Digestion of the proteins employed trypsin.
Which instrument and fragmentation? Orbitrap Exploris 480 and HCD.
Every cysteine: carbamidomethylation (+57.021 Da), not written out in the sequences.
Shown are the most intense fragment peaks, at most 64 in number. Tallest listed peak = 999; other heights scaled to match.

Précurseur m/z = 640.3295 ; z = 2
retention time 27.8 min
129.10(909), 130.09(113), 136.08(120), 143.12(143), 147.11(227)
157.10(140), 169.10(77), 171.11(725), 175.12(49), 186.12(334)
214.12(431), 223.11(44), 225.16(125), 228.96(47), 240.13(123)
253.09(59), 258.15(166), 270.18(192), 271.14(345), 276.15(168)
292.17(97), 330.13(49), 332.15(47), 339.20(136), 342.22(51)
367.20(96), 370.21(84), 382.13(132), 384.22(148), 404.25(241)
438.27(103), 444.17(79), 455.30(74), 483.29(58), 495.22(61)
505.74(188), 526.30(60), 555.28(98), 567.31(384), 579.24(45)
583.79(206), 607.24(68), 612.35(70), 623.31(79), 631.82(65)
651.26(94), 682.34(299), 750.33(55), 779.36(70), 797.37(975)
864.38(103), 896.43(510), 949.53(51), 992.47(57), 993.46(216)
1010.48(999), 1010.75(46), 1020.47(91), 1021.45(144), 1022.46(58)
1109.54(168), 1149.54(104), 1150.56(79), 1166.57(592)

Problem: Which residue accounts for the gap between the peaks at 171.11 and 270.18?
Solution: Subtraction gives 99.07, which matches the residue mass of valine (V) (99.07).

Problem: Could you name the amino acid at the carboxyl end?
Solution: Lysine, written K.

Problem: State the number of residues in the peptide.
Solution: It contains 11 residues.

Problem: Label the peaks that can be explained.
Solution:
- y1, 147.11
- y2, 276.15
- y3, 404.25
- y4, 567.31
- y5, 682.34
- y6, 797.37
- y7, 896.43
- y8, 1010.48
- y8(2+), 505.74
- y9, 1109.54
- y9(2+), 555.28
- y10, 1166.57
- y10(2+), 583.79
- b2, 171.11
- b3, 270.18
- b4, 384.22
- b5, 483.29
- y1-H2O, 129.10
- y1-NH3, 130.09
- y2-H2O, 258.15
- y6-H2O, 779.36
- y8-H2O, 992.47
- y8-NH3, 993.46
- y10-NH3, 1149.54
- b4-NH3, 367.20
- a2, 143.12
- a5, 455.30
- prec-NH3(2+), 631.82
- GV internal, 157.10
- VN-CO internal, 186.12
- VN internal, 214.12
- GVN internal, 271.14
- YK internal, 292.17
- VDD internal, 330.13
- GVNV internal, 370.21
- NVDD internal, 444.17
- imm. Y, 136.08

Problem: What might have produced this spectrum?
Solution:
1. IGVNVDDYKEK (0.99)